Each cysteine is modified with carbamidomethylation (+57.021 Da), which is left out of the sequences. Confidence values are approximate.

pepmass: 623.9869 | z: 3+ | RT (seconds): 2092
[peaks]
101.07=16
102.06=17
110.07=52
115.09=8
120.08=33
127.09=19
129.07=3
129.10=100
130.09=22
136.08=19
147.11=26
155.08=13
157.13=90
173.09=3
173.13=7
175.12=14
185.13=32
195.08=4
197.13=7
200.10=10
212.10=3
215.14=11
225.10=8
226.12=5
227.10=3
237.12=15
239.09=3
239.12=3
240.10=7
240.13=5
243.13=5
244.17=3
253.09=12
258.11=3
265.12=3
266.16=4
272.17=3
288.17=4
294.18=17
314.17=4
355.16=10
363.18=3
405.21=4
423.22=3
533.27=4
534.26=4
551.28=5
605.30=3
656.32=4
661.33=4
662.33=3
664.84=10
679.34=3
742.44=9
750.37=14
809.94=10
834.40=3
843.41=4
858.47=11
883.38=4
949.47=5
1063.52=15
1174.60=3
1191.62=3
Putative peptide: ALELDHKNAQAQQEFK, 0.99
Modifications: none
Bonds covered: 12 of 15
Observed mass: 1868.939 Da
Residues whose order the peaks leave open: A1-L2, L4-D5, A9-Q10
Assigned peaks: 147.11 = y1 | 294.18 = y2 | 423.22 = y3 | 551.28 = y4 | 750.37 = y6 | 949.47 = y8 | 1063.52 = y9 | 664.84 = y11++ | 843.41 = y14++ | 185.13 = b2 | 314.17 = b3 | 679.34 = b6 | 1191.62 = b11 | 129.10 = y1-H2O | 130.09 = y1-NH3 | 405.21 = y3-H2O | 533.27 = y4-H2O | 534.26 = y4-NH3 | 656.32 = y11-NH3++ | 834.40 = y14-H2O++ | 661.33 = b6-H2O | 1174.60 = b11-NH3 | 157.13 = a2 | 200.10 = internal-AQ | 215.14 = internal-LE-CO | 225.10 = internal-DH-CO | 240.10 = internal-QE-H2O | 243.13 = internal-LE | 253.09 = internal-DH | 258.11 = internal-QE | 266.16 = internal-HK | 101.07 = imm Q | 102.06 = imm E | 110.07 = imm H | 120.08 = imm F

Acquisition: Sampled organism(s): Homo sapiens. Conditions of this sample: material: peripheral blood mononuclear cells; treatment: inflammatory stimulation; extract: cytoplasmic protein fraction; method: Q Exactive, shotgun LC-MS/MS. Enzymatic digestion was performed using trypsin. Fragmented using HCD.